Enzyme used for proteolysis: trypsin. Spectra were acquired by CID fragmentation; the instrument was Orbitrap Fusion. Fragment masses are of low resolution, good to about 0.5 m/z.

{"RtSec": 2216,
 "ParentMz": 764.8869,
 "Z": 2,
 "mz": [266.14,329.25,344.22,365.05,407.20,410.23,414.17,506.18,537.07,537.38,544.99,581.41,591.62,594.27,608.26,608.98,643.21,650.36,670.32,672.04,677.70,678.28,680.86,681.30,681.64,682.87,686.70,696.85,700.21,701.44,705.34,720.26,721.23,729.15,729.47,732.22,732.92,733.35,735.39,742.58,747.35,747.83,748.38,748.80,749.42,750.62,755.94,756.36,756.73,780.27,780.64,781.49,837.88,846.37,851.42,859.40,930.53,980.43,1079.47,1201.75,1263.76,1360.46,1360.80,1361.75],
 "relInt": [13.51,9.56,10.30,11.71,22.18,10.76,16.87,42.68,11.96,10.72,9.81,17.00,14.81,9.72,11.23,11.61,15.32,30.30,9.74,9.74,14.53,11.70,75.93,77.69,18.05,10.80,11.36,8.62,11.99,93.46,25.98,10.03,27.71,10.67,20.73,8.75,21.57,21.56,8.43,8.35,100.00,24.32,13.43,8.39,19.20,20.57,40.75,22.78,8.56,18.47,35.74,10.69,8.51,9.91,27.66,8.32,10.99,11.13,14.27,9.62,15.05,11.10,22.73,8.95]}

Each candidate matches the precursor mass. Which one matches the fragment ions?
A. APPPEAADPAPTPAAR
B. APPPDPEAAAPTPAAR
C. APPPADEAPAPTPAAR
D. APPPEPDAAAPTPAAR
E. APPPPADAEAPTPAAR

Answer: C

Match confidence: firm, 99%
Assignments:
681.30,y14^2+
755.94,precursor-18^2+
780.64,y8
650.36,a7
851.42,y9
1360.80,y14
729.47,y15^2+
749.42,b8
414.17,y4
1263.76,y13
266.14,b3
678.28,b7
980.43,y10
781.49,y8 13C
846.37,b9
594.27,y6-18
1361.75,y14 13C